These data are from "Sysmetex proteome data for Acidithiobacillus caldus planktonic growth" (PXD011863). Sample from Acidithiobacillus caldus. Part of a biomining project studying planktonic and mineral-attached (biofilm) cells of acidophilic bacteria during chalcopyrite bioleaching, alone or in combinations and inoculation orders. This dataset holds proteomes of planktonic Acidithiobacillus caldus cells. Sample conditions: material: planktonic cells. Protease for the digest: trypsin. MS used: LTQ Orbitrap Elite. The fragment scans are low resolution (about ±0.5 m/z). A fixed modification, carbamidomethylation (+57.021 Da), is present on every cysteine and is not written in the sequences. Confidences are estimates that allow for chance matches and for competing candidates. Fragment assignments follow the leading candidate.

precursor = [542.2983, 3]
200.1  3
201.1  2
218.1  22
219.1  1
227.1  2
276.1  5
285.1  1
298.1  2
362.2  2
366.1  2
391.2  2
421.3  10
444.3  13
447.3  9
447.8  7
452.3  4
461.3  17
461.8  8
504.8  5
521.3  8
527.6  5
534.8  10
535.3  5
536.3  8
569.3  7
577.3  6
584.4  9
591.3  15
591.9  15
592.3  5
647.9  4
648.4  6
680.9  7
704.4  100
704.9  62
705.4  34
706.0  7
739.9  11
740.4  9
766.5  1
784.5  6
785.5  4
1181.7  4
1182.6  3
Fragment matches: y2 +AK (218.1), y4 +PE (444.3), y6 +FI (704.4), y7++ +H (421.3), y9++ +AE (521.3), b5 (584.4), b7 +AE (784.5), b8++ +H (461.3), b9++ +F (534.8), b10 +I (1181.7), b10++ (591.3), y2-H2O (200.1), b8-H2O++ (452.3), b13++ or y13-H2O++ (739.9), precursor-H2O+++ (536.3), b10 M+1 (1182.6)
Candidate sequences:
1. KRGLEAEHFIPEAK (99%)
Mods: none
Calculated mass: 1623.8733 Da
Precursor error: -0.1 ppm
Share of listed intensity explained: 52%
Cleavages seen: 6 of 13
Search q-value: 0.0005
Neutral mass: 1623.873 Da
Order not shown by the fragments: K1-E5, A6-E7, P11-E12, A13-K14